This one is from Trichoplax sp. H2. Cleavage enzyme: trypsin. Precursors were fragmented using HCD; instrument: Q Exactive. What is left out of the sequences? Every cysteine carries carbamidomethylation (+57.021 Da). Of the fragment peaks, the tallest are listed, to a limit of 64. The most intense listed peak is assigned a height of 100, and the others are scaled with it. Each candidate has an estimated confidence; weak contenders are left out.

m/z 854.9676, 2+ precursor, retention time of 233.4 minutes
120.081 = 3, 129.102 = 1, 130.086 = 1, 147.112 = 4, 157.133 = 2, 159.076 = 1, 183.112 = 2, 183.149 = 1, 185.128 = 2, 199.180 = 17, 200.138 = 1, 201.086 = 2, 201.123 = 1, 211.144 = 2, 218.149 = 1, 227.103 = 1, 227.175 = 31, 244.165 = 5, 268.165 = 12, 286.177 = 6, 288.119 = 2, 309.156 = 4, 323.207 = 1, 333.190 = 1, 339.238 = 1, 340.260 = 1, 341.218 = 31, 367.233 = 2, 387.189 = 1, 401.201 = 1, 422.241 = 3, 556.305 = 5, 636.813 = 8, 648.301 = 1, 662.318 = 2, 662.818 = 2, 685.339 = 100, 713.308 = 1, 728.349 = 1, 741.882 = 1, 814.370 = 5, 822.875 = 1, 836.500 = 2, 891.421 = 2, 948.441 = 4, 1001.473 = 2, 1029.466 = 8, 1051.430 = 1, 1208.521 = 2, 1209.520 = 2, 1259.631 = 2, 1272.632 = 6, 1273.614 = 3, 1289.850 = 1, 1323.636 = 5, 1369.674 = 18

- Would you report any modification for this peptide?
  No, none to report.

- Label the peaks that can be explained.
  129.102 is y1-H2O, 130.086 is y1-NH3, 147.112 is y1, 183.149 is IP-CO internal, 199.180 is a2, 211.144 is IP internal, 227.175 is b2, 244.165 is y2, 309.156 is PPN internal, 323.207 is y3-H2O, 340.260 is b3, 341.218 is y3, 422.241 is IPPN internal, 556.305 is y6, 636.813 is y13++, 685.339 is y14++, 741.882 is y15++, 891.421 is y9, 948.441 is y10, 1369.674 is y14

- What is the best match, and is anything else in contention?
  LIIPPNLGYGDSGAPPK - very strong, 99%

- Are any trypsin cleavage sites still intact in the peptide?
  No.